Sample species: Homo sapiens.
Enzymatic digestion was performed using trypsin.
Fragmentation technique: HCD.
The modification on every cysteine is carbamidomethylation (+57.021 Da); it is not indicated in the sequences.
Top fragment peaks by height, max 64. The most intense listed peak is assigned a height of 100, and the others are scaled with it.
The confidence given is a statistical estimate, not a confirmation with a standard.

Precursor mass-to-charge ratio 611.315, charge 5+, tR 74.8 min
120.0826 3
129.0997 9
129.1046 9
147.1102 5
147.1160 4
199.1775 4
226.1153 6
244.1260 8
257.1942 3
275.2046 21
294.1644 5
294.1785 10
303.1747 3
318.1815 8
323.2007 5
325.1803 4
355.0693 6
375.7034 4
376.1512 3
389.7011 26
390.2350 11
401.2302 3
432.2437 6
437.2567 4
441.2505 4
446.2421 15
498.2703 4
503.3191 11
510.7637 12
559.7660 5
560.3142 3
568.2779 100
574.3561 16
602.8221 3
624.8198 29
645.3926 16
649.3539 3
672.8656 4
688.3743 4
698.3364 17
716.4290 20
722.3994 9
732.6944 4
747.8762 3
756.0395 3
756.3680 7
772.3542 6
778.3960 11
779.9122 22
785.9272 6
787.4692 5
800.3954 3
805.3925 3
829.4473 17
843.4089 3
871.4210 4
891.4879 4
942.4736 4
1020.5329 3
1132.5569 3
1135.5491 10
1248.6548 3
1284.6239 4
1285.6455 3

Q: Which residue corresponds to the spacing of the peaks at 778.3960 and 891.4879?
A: The separation is 113.0919, consistent with leucine or isoleucine (L/I) at residue mass 113.0841.

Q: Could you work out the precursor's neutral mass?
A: Evaluating 5 × (m/z − 1.00728) gives 3051.539 Da.

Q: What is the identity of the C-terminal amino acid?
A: The residue is lysine (K).

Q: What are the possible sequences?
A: HRLQNEIEDLM(+15.99)VDVERSNAAAAALDKK, very strong, 99%

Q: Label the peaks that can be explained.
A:
b9^2: 568.2779
b10^2: 624.8198
b6^2: 389.7011
y15^2: 779.9122
y2: 275.2046
y7: 716.4290
y16^2: 829.4473
b11^2: 698.3364
y5: 574.3561
y6: 645.3926
b7^2: 446.2421
b8^2: 510.7637
b6: 778.3960
y4: 503.3191
y3: 390.2350
b9: 1135.5491
y14^2: 722.3994
b19^3 isotope: 756.3680
b9-NH3^2: 559.7660
y6^2: 323.2007
y8: 787.4692
b2: 294.1644
b5^2: 325.1803
y13^2: 672.8656
b7: 891.4879
b13^2: 805.3925
b5: 649.3539
b12^2: 747.8762
b19^3: 756.0395
internal DLM(+15.99): 376.1512

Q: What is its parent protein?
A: Myosin-6 (MYH6, P13533), residues 1421 to 1447; the same sequence is also encoded elsewhere (other genes: 1).

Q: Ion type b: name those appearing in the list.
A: b2, b5, b6, b7, b8, b9, b10, b11, b12, b13 and b19.

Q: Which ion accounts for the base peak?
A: mz=568.2779; ion=b9^2; description=the first 9 residues (HRLQNEIED), charge 2+